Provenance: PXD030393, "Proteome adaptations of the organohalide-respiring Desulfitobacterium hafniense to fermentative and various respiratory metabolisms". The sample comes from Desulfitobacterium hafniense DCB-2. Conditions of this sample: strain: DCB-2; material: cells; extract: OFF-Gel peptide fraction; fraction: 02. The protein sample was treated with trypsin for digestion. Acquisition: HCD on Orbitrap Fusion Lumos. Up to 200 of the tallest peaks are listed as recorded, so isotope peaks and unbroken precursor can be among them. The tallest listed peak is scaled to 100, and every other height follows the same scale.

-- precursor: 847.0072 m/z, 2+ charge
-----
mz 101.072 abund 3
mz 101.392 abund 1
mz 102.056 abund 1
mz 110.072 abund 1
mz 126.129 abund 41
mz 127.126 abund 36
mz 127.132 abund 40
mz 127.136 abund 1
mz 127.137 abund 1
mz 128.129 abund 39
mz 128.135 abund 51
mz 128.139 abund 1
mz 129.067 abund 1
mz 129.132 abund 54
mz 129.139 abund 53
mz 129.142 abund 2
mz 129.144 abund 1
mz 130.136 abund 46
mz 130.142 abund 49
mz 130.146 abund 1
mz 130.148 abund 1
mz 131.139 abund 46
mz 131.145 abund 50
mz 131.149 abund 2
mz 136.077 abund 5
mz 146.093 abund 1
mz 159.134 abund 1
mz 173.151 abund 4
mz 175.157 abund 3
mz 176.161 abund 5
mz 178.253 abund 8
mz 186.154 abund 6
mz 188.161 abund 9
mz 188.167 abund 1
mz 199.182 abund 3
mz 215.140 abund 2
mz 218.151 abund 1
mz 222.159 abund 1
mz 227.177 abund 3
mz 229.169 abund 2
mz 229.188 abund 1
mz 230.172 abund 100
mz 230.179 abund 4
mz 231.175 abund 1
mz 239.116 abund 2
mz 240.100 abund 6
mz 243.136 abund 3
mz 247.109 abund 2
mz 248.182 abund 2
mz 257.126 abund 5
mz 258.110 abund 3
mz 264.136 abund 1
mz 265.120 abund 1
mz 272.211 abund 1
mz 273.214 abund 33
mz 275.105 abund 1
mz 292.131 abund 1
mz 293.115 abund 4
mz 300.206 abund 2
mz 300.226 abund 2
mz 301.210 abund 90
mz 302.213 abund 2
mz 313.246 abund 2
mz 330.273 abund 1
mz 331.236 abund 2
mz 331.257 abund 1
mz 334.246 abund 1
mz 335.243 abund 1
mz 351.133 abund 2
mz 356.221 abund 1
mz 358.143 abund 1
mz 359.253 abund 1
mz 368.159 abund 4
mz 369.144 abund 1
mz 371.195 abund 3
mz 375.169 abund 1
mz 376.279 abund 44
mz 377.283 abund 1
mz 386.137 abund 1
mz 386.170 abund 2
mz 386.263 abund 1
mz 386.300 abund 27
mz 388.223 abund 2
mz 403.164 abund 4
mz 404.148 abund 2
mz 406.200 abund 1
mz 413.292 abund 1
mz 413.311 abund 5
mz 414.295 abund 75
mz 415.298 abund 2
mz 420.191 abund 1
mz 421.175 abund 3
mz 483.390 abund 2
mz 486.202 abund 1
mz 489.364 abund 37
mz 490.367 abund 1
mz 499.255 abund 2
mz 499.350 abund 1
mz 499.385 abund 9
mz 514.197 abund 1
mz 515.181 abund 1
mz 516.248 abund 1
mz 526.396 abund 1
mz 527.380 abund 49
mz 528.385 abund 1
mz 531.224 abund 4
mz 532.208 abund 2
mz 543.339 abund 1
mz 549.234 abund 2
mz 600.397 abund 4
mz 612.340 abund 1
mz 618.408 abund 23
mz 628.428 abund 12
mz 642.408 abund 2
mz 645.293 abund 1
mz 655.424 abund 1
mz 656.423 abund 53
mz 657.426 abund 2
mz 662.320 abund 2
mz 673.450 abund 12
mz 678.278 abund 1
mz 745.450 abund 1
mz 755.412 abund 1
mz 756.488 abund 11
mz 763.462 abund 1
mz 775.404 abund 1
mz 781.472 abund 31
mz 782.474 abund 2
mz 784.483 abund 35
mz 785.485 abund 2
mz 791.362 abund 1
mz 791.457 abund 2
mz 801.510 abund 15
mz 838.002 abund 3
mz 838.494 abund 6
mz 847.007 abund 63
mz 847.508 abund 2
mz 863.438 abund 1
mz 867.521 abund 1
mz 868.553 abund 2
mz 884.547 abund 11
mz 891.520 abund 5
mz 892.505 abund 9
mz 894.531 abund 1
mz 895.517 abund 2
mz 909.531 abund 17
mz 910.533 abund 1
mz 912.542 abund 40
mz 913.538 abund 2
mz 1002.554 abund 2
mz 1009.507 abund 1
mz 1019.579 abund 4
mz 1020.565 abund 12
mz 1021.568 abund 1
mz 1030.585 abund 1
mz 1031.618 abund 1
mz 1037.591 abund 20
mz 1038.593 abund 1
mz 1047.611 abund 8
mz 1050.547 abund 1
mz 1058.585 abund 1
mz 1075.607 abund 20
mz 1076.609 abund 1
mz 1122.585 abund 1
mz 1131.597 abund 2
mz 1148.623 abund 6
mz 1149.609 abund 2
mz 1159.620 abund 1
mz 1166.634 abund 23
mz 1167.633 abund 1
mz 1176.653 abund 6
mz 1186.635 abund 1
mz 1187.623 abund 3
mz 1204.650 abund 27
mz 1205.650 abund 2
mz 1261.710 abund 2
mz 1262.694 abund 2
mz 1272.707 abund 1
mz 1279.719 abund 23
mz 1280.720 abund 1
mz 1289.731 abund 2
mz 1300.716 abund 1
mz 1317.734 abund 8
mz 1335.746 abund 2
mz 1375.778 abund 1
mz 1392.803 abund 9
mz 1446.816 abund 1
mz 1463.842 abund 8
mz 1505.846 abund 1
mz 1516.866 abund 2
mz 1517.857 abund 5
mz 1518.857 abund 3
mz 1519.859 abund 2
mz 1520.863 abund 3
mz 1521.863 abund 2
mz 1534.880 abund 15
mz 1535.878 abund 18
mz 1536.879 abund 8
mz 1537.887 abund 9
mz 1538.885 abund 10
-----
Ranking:
#1 (+229.16)-AILEQQYELK(+229.16), probability 0.99
Modifications: a TMT 6/10/11-plex tag on the N-terminus and a TMT 6/10/11-plex tag on K10
Formula: C72[13C]8H131N15[15N]2O22
Calculated mass: 1691.9864 Da
Precursor mass error: +8.0 ppm
Share of listed intensity explained: 86%
Bond coverage: 9 of 9
From protein: non-specific serine/threonine protein kinase (Dhaf_3844, B8FS72)
Position in protein: 508-517
Observed mass: 1692.000 Da
Fragment matches: 230.172 -> cleaved tag, 301.210 -> b1, 414.295 -> b2, 847.007 -> precursor^2+, 129.132 -> reporter ion, 129.139 -> reporter ion, 656.423 -> b4, 128.135 -> reporter ion, 131.145 -> reporter ion, 527.380 -> b3, 130.142 -> reporter ion, 130.136 -> reporter ion, 131.139 -> reporter ion, 376.279 -> y1, 126.129 -> reporter ion, 127.132 -> reporter ion, 912.542 -> b6, 128.129 -> reporter ion, 489.364 -> y2, 127.126 -> reporter ion, 784.483 -> b5, 273.214 -> a1, 781.472 -> y4, 386.300 -> a2, 1204.650 -> b8, 618.408 -> y3, 1166.634 -> y7, 1279.719 -> y8, 1037.591 -> y6, 1075.607 -> b7, 909.531 -> y5, 628.428 -> a4, 1020.565 -> y6-NH3, 756.488 -> a5, 884.547 -> a6, 1392.803 -> y9, 892.505 -> y5-NH3, 499.385 -> a3, 1047.611 -> a7, 1317.734 -> b9, 240.100 -> internal EQ-H2O, 838.494 -> precursor-NH3^2+, 1176.653 -> a8, 1148.623 -> y7-H2O, 136.077 -> imm Y, 891.520 -> y5-H2O, 257.126 -> internal QQ, 1019.579 -> y6-H2O, 368.159 -> internal EQQ-H2O, 600.397 -> y3-H2O, 293.115 -> internal YE, 403.164 -> internal QYE-H2O, 838.002 -> precursor-H2O^2+, 1187.623 -> b8-NH3, 243.136 -> internal LE, 199.182 -> internal IL-CO, 371.195 -> internal LEQ, 101.072 -> imm Q, 421.175 -> internal QYE, 258.110 -> internal EQ, 227.177 -> internal IL, 549.234 -> internal EQQY, 499.255 -> internal LEQQ, 386.170 -> internal EQQ, 657.426 -> b4 isotope, 1262.694 -> y8-NH3, 782.474 -> y4 isotope, 847.508 -> precursor^2+ isotope, 913.538 -> b6 isotope, 302.213 -> b1 isotope, 1205.650 -> b8 isotope, 415.298 -> b2 isotope, 215.140 -> internal LE-CO, 785.485 -> b5 isotope, 1261.710 -> y8-H2O, 129.142 -> reporter ion, 131.149 -> reporter ion, 895.517 -> b6-NH3, 1149.609 -> y7-NH3, 1058.585 -> b7-NH3, 130.146 -> reporter ion, 359.253 -> y1-NH3, 1076.609 -> b7 isotope, 128.139 -> reporter ion, 129.144 -> reporter ion, 910.533 -> y5 isotope, 1280.720 -> y8 isotope, 420.191 -> internal QQY, 1038.593 -> y6 isotope, 292.131 -> internal QY, 356.221 -> internal ILE, 1167.633 -> y7 isotope, 102.056 -> imm E, 275.105 -> internal YE-H2O, 894.531 -> b6-H2O, 763.462 -> y4-H2O, 265.120 -> internal YE-CO, 231.175 -> cleaved tag isotope, 490.367 -> y2 isotope, 127.136 -> reporter ion, 1021.568 -> y6-NH3 isotope, 1300.716 -> b9-NH3, 264.136 -> internal QY-CO, 127.137 -> reporter ion, 406.200 -> internal YEL, 130.148 -> reporter ion, 528.385 -> b3 isotope, 1375.778 -> y9-NH3, 1186.635 -> b8-H2O, 377.283 -> y1 isotope